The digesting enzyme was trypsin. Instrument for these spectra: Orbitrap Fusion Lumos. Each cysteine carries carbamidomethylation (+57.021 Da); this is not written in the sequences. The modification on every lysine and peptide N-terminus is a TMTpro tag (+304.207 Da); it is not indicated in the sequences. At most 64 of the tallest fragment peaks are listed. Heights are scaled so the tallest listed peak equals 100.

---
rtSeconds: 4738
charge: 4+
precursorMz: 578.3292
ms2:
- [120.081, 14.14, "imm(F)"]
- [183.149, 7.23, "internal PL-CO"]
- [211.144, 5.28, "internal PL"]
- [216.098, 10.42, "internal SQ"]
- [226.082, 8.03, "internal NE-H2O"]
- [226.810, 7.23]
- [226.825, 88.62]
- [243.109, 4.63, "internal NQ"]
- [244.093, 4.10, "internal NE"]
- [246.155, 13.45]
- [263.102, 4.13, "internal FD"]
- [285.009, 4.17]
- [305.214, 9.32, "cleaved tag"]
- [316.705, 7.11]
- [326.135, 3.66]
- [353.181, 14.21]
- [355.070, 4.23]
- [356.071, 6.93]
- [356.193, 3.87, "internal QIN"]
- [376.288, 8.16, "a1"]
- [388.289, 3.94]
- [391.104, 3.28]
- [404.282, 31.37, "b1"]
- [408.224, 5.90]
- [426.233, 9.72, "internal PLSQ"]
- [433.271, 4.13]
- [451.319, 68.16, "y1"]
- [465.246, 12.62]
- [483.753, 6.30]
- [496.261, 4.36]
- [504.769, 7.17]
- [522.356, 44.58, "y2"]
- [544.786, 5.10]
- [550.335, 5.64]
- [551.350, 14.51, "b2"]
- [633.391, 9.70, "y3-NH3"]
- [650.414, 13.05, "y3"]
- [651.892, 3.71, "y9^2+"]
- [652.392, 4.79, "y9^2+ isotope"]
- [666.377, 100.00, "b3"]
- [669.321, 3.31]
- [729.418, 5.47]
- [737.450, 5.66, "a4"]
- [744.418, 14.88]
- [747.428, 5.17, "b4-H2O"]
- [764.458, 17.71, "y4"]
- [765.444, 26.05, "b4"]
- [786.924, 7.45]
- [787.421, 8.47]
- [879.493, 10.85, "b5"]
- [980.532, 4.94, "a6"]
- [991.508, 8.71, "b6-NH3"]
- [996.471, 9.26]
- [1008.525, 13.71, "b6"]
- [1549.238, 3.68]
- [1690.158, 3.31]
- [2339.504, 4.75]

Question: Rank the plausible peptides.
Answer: VFDVNEPLSQINQAK [0.99]

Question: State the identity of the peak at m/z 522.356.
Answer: The peak at m/z 522.356 comes from y2, that is, the last 2 residues (AK), charge 1+.

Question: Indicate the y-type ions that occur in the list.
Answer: y1, y2, y3, y4 and y9.

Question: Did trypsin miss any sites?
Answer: No missed sites.